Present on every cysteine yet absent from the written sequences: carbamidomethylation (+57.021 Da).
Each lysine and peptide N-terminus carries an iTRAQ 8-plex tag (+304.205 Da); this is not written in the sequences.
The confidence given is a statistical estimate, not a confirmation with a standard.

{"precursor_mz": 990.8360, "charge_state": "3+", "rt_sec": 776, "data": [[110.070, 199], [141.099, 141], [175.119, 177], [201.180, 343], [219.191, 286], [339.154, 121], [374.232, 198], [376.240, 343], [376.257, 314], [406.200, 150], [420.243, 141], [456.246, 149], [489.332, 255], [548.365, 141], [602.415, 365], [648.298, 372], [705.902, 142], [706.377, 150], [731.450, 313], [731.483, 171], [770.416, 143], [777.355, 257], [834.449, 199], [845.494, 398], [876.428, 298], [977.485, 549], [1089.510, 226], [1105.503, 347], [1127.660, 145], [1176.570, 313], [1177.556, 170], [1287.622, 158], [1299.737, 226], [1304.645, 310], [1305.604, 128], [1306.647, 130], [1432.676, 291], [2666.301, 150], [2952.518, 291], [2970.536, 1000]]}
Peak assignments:
y1 175.119
y4 406.200
y6 648.298
y7 777.355
y8 876.428
y10 1105.503
y11 1176.570
y12 1304.645
y13 1432.676
b2 489.332
b3 602.415
b4 731.450
b5 845.494
int LENV 456.246
imm(H) 110.070
Rank 1: ALLENVNSHQQQQAQTVENQGSSR
ID confidence: 99%
Formula: C114[13C]7H200N41[15N]O45 | Precursor mass error: +0.1 ppm | Matched intensity: 41%

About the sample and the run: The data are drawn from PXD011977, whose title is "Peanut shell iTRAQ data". This one is from Arachis hypogaea. enzyme=trypsin. The instrument in this experiment was TripleTOF 5600.